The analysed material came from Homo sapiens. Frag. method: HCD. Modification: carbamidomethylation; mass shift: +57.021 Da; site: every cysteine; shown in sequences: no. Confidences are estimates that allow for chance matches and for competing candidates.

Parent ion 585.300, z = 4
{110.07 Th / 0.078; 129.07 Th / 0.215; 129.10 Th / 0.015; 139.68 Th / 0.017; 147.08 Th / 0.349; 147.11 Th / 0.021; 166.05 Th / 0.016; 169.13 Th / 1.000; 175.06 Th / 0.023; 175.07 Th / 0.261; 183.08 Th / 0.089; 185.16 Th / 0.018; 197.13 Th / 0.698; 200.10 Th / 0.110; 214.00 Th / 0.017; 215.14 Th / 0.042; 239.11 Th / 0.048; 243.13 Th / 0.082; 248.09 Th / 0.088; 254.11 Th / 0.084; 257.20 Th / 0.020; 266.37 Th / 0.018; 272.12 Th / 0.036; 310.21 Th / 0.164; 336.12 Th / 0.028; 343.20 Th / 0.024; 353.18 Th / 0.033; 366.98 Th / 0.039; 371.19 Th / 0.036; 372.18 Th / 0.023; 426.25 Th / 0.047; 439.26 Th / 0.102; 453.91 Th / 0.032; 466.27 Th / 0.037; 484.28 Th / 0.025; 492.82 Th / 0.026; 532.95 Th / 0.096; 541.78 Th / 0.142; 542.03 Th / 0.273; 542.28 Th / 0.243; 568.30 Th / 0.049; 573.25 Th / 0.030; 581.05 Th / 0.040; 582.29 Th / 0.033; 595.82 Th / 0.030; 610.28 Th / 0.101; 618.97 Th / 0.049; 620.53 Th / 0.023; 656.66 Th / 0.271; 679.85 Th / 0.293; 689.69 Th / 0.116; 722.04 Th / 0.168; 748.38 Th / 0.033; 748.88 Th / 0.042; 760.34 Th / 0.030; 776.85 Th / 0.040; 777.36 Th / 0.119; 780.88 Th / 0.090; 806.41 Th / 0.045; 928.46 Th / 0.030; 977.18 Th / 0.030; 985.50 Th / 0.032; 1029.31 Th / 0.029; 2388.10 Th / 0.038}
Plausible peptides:
  SSPVLEETHPAHQQGASRPGPR (prob. 0.90)
Mods: none; Formula: C98H156N34O33; Calculated mass: 2337.1574 Da; Cleavages seen: 9 of 21; Protein: Lysosomal alpha-glucosidase (GAA, P10253); Location: 45-66; Stretches of unproven order: P10-A11, H12-R18, P19-R22
Fragment annotation:
- a2, 147.08
- y13++, 679.85
- y20++++ 13C, 542.03
- y18+++, 656.66
- b2, 175.07
- y20++++ 13C2, 542.28
- y20+++, 722.04
- int PVL, 310.21
- y20++++, 541.78
- y19+++, 689.69
- int PVLE, 439.26
- y15+++, 532.95
- b3-H2O, 254.11
- H immonium, 110.07
- int PVLEE, 568.30
- y17+++, 618.97
- y4, 426.25
- y14++ 13C, 748.88
- precursor-NH3++++, 581.05
- b5-H2O, 466.27
- b4, 371.19
- b3, 272.12
- y14++, 748.38
- b4-H2O, 353.18
- y11++, 595.82
- b5, 484.28
- a4, 343.20
- int LEE, 372.18